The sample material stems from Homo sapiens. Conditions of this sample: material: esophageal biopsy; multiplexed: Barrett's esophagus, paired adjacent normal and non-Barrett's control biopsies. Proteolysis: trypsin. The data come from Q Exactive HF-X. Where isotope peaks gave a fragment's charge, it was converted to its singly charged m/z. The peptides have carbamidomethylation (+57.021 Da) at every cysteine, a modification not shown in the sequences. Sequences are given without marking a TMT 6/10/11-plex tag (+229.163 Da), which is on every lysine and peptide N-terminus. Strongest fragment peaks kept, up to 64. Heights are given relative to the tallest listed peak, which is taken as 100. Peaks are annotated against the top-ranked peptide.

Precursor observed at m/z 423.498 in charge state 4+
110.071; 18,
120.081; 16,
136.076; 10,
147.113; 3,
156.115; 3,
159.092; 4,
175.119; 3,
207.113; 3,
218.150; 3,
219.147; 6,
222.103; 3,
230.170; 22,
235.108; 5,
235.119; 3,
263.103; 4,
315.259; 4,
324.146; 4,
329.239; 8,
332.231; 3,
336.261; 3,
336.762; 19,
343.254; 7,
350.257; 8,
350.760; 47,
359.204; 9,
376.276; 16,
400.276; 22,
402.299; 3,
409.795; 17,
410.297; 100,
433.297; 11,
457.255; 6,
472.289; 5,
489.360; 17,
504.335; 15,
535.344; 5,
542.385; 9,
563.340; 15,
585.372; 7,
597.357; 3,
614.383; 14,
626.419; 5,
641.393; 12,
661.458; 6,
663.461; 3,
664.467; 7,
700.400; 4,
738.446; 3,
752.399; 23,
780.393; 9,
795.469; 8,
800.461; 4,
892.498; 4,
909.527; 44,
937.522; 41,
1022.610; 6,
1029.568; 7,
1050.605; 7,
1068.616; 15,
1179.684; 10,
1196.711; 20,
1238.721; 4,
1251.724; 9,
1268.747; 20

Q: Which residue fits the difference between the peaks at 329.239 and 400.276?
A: The gap is 71.037, which matches alanine (A), residue mass 71.037.

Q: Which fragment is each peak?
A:
110.071  immonium H
120.081  immonium F
136.076  immonium Y
230.170  cleaved tag
329.239  b1
376.276  y1
400.276  b2
433.297  y2
504.335  y3
535.344  a3
563.340  b3
641.393  y4
738.446  y5
795.469  y6
1029.568  y8

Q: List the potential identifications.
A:
1. VAYVSFGPHAGK 99%

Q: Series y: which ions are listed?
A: y1, y2, y3, y4, y5, y6 and y8.

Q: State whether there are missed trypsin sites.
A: Count: 0.

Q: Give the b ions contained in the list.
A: b1, b2 and b3.

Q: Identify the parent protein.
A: Large ribosomal subunit protein eL14 (RPL14, P50914), residues 12 to 23.